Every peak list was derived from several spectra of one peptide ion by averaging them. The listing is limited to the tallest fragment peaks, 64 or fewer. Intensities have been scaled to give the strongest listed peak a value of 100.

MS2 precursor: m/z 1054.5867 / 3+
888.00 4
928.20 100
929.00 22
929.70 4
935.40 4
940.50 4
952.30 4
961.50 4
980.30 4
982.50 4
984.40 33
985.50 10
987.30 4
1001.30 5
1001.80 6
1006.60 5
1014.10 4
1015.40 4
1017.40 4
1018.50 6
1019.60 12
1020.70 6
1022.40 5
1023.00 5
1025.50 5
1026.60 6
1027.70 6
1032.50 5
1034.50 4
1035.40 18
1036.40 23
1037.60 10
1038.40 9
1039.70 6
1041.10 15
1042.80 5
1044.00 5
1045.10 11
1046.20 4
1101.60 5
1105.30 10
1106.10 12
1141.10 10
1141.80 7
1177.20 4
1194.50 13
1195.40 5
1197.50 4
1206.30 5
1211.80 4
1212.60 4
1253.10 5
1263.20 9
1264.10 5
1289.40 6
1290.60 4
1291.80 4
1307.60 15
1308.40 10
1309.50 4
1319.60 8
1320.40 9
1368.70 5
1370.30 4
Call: TPLLVLDEAELLPPALLDELHDLLQPQR
P(correct): 90%
Other contenders: none
PTMs: none
Chemical formula: C144H237N35O44
Cleavages seen: 8 of 27
Peak assignments:
y16++ 928.20
y17++ 984.40
y8 1006.60
y18++ 1041.10
y19++ 1106.10
y20++ 1141.10
b11 1194.50
b11 iso1 1195.40
y22++ 1263.20
b12 1307.60
b12 iso1 1308.40
y23++ 1319.60

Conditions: The sample was prepared from Rattus norvegicus. These are CID spectra. The fragment scans are low resolution (about ±0.5 m/z).